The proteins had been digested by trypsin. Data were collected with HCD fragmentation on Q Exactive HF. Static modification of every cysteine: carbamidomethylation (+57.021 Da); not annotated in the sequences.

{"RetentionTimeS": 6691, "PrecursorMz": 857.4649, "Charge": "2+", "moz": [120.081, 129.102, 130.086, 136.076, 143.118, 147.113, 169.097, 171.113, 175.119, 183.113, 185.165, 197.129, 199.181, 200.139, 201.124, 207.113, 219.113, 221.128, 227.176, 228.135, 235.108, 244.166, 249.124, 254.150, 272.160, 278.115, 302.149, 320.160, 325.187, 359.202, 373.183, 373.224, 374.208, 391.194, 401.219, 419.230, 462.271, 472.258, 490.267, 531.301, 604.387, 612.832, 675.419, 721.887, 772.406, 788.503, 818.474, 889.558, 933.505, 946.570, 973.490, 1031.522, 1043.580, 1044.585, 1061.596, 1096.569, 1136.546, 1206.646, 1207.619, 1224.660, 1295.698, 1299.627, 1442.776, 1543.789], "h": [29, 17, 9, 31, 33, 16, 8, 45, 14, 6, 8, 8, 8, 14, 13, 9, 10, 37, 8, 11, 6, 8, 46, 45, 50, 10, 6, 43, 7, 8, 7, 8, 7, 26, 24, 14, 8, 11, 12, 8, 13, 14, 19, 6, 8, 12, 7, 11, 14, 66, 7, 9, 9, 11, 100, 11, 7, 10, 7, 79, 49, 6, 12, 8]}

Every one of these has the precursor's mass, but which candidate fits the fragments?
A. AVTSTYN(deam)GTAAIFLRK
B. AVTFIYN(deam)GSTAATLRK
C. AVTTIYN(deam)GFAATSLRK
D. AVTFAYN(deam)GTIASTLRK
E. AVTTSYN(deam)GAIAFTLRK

Final answer: D, AVTFAYN(deam)GTIASTLRK.

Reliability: very strong
Ions assigned: immonium F (120.081), y1-H2O (129.102), y1-NH3 (130.086), immonium Y (136.076), a2 (143.118), y1 (147.113), b2 (171.113), internal VT-H2O (183.113), internal VT (201.124), internal AY-CO (207.113), internal FA (219.113), internal TF-CO (221.128), internal AY (235.108), a3 (244.166), internal TF (249.124), b3-H2O (254.150), b3 (272.160), internal TFA-H2O (302.149), internal TFA (320.160), b4-H2O (401.219), b4 (419.230), a5 (462.271), b5-H2O (472.258), b5 (490.267), y10^2 (531.301), y5 (604.387), y11^2 (612.832), y6 (675.419), y13^2 (721.887), y14^2 (772.406), y7 (788.503), y8 (889.558), y9 (946.570), y10-H2O (1043.580), y10-H2O isotope (1044.585), y10 (1061.596), y11-H2O (1206.646), y11-NH3 (1207.619), y11 (1224.660), y12 (1295.698), y13 (1442.776)